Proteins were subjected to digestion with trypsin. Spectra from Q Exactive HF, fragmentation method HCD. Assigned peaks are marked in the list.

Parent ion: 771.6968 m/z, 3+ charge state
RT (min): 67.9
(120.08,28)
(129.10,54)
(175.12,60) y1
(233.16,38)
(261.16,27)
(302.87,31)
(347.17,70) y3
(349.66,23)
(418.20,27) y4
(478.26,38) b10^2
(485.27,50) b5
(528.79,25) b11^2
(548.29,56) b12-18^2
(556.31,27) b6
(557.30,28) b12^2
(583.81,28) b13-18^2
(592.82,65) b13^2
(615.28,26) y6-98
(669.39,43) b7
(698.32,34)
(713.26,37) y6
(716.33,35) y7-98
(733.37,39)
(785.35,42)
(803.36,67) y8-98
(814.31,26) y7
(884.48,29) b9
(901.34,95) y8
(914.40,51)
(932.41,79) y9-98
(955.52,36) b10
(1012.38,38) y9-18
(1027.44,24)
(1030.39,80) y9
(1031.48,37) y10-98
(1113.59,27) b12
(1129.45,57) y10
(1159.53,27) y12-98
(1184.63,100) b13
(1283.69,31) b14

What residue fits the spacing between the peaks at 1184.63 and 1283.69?
Measured gap 99.06 versus residue mass 99.07: a match to valine (V).

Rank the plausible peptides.
KAEGVALTNATGAVESTS[Phospho]QAGDR
Confidence: 99%
Runners-up: none close